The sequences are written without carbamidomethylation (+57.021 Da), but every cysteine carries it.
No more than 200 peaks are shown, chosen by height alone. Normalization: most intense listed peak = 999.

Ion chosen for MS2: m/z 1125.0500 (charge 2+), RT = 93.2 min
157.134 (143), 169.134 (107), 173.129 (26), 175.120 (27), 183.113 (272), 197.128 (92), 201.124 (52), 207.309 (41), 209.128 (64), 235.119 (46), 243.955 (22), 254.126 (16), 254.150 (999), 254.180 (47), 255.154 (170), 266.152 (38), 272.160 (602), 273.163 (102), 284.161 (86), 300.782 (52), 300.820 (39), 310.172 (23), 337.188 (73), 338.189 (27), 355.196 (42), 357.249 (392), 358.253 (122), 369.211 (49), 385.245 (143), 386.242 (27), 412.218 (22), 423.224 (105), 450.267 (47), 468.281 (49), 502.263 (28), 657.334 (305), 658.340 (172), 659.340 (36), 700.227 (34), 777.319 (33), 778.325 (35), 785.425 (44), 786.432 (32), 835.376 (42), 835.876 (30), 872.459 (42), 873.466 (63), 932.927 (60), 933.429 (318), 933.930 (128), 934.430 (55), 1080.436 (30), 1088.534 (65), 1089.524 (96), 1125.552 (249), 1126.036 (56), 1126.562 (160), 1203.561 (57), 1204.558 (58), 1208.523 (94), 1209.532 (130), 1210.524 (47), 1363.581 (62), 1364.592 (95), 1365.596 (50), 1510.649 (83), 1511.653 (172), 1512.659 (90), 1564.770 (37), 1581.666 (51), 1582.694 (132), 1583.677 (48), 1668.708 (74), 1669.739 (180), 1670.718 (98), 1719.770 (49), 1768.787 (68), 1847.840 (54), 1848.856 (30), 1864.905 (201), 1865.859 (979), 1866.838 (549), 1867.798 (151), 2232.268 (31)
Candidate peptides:
- LSAIPVSAFCDSESKPHFEK - very strong, 99%
Mods: only the fixed ones
Formula: C100H153N25O32S
Error: +0.9 ppm
Intensity explained: 45%
Cleavages seen: 12 of 19
Measured neutral mass: 2248.085 Da
Residues the ladder does not order: L1-S2, P5-V6, S7-A8, S12-E13, P16-H17, F18-K20
Peak annotations:
ion	m/z
y3	423.224
y5	657.334
y6	785.425
y7	872.459
y9	1088.534
y10	1203.561
y11	1363.581
y12	1510.649
y14	1668.708
y16(2+)	932.927
b2	201.124
b3	272.160
b4	385.245
y16-NH3	1847.840
b2-H2O	183.113
b3-H2O	254.150
a2	173.129
a4	357.249
PVS internal	284.161
PVSA internal	355.196
SAIP internal	369.211
PVSAF internal	502.263
b3-H2O 13C	255.154
b3 13C	273.163
a4 13C	358.253
y5 13C	658.340
y5 13C2	659.340
y6 13C	786.432
y10 13C	1204.558
y11 13C	1364.592
y11 13C2	1365.596
y16-NH3 13C	1848.856

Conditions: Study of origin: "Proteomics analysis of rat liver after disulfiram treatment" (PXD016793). Taxonomy: Rattus norvegicus. Experimental condition: strain: Sprague-Dawley; material: liver; treatment: disulfiram; dose: 100 mg/kg body weight; medium: standard diet; time: 12 weeks. Enzymatic digestion was performed using trypsin. Spectra were recorded on Q Exactive using HCD fragmentation.